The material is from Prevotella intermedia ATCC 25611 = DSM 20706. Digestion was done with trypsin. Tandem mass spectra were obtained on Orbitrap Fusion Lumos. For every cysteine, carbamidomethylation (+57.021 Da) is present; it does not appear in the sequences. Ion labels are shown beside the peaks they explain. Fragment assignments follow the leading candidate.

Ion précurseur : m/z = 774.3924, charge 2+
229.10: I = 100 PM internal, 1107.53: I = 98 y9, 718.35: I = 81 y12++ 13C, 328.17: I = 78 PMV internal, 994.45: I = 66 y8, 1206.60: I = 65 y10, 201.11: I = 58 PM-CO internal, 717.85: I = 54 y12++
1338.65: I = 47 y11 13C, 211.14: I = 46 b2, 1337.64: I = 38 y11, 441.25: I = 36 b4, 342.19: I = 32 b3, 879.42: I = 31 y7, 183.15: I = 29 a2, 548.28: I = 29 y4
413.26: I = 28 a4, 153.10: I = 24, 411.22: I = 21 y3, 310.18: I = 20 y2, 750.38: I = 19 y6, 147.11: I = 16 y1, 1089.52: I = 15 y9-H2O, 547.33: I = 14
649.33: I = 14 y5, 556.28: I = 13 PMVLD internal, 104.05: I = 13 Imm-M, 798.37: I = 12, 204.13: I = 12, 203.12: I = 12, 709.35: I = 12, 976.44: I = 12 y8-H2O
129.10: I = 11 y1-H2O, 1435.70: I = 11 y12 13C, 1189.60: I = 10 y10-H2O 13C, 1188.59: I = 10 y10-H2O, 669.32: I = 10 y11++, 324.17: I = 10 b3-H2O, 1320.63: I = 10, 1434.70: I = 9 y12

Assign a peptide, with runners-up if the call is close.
{"IPMVLDETTHTYK": "very high, 99%"}

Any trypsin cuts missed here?
Zero missed sites.

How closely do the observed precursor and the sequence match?
That is an error of +0.1 ppm, since the calculated m/z is 774.3923.

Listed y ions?
y1, y2, y3, y4, y5, y6, y7, y8, y9, y10, y11 and y12.